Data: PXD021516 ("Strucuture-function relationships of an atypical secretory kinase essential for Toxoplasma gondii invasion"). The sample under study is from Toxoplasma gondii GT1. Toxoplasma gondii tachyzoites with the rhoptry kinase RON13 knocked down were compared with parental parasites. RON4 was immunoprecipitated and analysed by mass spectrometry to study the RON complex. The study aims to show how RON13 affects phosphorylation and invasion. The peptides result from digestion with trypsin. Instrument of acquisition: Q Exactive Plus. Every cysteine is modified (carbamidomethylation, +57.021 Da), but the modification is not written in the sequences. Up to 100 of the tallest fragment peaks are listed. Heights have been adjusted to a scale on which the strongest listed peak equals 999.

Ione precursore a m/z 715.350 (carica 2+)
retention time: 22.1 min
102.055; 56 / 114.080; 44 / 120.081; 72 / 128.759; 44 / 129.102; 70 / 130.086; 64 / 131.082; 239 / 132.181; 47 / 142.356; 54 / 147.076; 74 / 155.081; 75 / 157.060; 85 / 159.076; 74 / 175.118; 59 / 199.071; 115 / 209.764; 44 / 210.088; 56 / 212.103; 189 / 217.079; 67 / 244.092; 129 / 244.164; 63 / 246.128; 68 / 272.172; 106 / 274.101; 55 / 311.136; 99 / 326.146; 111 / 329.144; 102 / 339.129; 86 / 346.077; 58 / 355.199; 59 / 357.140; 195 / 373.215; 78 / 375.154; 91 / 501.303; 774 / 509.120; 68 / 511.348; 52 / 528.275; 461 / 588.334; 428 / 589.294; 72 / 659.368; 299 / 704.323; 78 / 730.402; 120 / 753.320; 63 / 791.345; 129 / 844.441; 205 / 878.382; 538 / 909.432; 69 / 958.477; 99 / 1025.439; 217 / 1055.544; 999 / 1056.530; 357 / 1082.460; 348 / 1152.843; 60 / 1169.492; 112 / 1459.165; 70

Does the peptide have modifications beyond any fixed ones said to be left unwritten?
No reportable modification.

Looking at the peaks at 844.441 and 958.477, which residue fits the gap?
A residue mass of 114.043, that of asparagine (N), matches the observed gap of 114.036.

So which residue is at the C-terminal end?
K, that is, lysine.

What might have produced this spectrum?
ESGTPNNAASPGSLK [99%]

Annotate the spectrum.
a1+ at 102.06, y1-H2O+ at 129.10, y1-NH3+ at 130.09, internal GT-CO at 131.08, internal PG at 155.08, internal GT at 159.08, b2-H2O+ at 199.07, internal PN at 212.10, b2+ at 217.08, b3+ at 274.10, internal PNN at 326.15, internal SPGS at 329.14, b4-H2O+ at 357.14, b4+ at 375.15, y5+ at 501.30, y11++ at 528.28, y6+ at 588.33, y7+ at 659.37, y8+ at 730.40, b8-H2O+ at 753.32, y9+ at 844.44, y10+ at 958.48, y11+ at 1055.54

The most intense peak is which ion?
m/z 1055.544: y11+, the last 11 residues (PNNAASPGSLK), charge 1+.

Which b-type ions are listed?
b2, b3 and b4.

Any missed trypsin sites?
Missed sites: 0.